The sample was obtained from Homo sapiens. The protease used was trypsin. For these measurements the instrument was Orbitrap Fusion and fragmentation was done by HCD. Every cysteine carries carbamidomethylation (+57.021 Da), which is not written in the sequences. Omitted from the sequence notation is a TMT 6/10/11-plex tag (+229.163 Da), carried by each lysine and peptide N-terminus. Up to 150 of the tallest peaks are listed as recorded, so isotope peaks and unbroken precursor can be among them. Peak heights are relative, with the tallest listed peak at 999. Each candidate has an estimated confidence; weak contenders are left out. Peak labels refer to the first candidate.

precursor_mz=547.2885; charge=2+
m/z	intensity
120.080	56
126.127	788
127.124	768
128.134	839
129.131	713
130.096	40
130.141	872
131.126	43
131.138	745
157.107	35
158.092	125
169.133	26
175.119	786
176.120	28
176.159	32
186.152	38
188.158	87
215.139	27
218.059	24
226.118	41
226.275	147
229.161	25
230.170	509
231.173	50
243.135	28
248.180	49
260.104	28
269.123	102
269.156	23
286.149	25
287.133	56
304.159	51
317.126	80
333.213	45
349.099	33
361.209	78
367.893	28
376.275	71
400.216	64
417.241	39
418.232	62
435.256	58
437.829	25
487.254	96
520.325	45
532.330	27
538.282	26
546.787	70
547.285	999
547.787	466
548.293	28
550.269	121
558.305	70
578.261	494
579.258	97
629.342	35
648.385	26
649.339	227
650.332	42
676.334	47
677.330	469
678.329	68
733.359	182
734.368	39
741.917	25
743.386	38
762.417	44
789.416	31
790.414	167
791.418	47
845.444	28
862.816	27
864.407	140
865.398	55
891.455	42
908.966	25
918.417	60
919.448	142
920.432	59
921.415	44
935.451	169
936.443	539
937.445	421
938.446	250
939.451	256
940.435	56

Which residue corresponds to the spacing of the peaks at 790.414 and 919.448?
For a gap of 129.034, the match is glutamate (E), with residue mass 129.043.

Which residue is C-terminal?
Arginine, written R.

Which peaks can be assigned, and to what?
175.119 = y1; 304.159 = y2; 417.241 = y3; 676.334 = y5; 733.359 = y6; 361.209 = b1; 418.232 = b2; 578.261 = b3; 677.330 = b4; 790.414 = b5; 919.448 = b6; 157.107 = y1-18; 158.092 = y1-17; 286.149 = y2-18; 287.133 = y2-17; 400.216 = b2-18; 333.213 = a1; 550.269 = a3; 762.417 = a5; 891.455 = a6; 538.282 = precursor-18(2+); 547.285 = precursor(2+); 215.139 = int IE-28; 218.059 = int GC; 243.135 = int IE; 260.104 = int CV; 317.126 = int GCV; 230.170 = intact tag; 126.127 = reporter; 127.124 = reporter; 128.134 = reporter; 129.131 = reporter; 130.141 = reporter; 131.138 = reporter; 176.120 = y1 M+1; 231.173 = intact tag M+1; 547.787 = precursor(2+) M+1; 548.293 = precursor(2+) M+2; 678.329 = b4 M+1; 734.368 = y6 M+1; 791.418 = b5 M+1

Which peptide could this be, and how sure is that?
MGCVIER
Reliability: 98%
Close rivals: -